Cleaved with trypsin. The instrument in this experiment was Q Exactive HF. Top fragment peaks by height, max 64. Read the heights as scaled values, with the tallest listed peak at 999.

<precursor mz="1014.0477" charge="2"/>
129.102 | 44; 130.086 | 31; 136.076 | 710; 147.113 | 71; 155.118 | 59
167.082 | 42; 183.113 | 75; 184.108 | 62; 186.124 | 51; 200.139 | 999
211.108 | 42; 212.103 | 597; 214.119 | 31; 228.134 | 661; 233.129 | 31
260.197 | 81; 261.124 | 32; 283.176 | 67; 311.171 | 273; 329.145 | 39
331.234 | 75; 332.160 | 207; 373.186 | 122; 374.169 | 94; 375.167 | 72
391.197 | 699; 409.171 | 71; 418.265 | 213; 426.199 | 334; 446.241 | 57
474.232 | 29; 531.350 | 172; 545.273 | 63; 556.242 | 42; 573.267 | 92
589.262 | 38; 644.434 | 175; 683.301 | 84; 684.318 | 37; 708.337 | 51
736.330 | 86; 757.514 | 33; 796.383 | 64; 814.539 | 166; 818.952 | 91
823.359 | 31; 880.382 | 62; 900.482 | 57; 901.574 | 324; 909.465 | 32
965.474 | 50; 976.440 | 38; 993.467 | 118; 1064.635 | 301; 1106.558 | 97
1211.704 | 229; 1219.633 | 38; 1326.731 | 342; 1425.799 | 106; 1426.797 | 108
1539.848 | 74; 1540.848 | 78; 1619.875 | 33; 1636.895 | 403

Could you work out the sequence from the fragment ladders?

Neutral precursor mass: 2026.081 Da, from m/z 1014.0477 at charge 2+.

y series read C-terminus first; origin at water plus a proton (19.018):
y1 147.113: +128.095 = K
y2 260.197: +113.084 = L/I
y3 331.234: +71.037 = A
y4 418.265: +87.031 = S
y5 531.350: +113.085 = L/I
y6 644.434: +113.084 = L/I
y7 757.514: +113.080 = L/I
y8 814.539: +57.025 = G
y9 901.574: +87.035 = S
y10 1064.635: +163.061 = Y
y11 1211.704: +147.069 = F
y12 1326.731: +115.027 = D
y13 1425.799: +99.068 = V
y14 1539.848: +114.049 = N
y15 1636.895: +97.047 = P
MH+ minus the last y ion: 390.19 = residues left unassigned

The b series is read from the N-terminus and starts from a proton (1.007):
b2 228.134: +227.127 = a gap that could be A + R, or L/I + N, or Q + V
b3 391.197: +163.063 = Y

Reading, N- to C-terminus: [gap 227.127]YPNVDFYSGLLLSALK (unresolved stretches are given as masses). I and L are not distinguished.

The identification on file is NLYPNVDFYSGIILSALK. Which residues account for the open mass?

227.127: NL, 227.127 by calculation
Calculated mass 2026.078 Da; observed 2026.081 Da.

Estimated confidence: very strong
Peak identities:
mz,ion
129.102,y1-H2O
130.086,y1-NH3
136.076,imm. Y
147.113,y1
184.108,internal-PN-CO
186.124,internal-NV-CO
200.139,a2
211.108,b2-NH3
212.103,internal-PN
214.119,internal-NV
228.134,b2
233.129,internal-YP-CO
260.197,y2
261.124,internal-YP
311.171,internal-PNV
329.145,internal-NVD
331.234,y3
373.186,b3-H2O
374.169,b3-NH3
375.167,internal-YPN
391.197,b3
418.265,y4
426.199,internal-PNVD
474.232,internal-YPNV
531.350,y5
573.267,internal-PNVDF
644.434,y6
736.330,internal-PNVDFY
757.514,y7
814.539,y8
818.952,y15++
900.482,y16++
901.574,y9
1064.635,y10
1211.704,y11
1326.731,y12
1425.799,y13
1426.797,y13 isotope
1539.848,y14
1540.848,y14 isotope
1619.875,y15-NH3
1636.895,y15